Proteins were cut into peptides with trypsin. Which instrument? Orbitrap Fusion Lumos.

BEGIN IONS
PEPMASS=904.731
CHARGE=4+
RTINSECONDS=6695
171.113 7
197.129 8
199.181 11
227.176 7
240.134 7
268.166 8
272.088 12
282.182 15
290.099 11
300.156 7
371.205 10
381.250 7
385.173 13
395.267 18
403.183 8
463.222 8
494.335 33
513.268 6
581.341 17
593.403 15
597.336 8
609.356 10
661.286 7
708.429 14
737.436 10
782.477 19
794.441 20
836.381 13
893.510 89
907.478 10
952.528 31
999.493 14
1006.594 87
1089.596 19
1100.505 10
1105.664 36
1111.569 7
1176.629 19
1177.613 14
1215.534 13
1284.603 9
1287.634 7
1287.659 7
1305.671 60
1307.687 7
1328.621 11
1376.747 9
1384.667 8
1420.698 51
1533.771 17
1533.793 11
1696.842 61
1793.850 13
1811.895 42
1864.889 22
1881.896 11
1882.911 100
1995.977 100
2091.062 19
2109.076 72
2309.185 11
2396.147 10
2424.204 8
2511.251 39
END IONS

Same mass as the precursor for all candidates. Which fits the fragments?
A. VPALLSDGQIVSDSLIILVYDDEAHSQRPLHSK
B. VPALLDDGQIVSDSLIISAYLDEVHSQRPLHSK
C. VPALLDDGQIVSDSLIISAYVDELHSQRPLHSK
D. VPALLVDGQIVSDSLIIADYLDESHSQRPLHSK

D, VPALLVDGQIVSDSLIIADYLDESHSQRPLHSK. Compare the matched b and y ions: 9 for A, 10 for B, 10 for C and 26 for D.

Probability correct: 99%
Peak annotations: b2 (197.129), internal LL-CO (199.181), internal LL (227.176), b3 (268.166), internal SDS-H2O (272.088), internal PAL (282.182), internal SDS (290.099), internal IAD (300.156), y3 (371.205), b4 (381.250), internal PALL (395.267), internal SDSL (403.183), internal IADY (463.222), b5 (494.335), y5 (581.341), b6 (593.403), b7 (708.429), y6 (737.436), b9 (893.510), y8 (952.528), b10 (1006.594), y9 (1089.596), b11 (1105.664), y19^2 (1111.569), y10 (1176.629), y11-H2O (1287.659), y11 (1305.671), b14-H2O (1376.747), y12 (1420.698), y13 (1533.771), y14 (1696.842), y15-H2O (1793.850), y16-H2O (1864.889), y16 (1882.911), y17 (1995.977), y18-H2O (2091.062), y18 (2109.076), y20 (2309.185), y21 (2424.204), y22 (2511.251)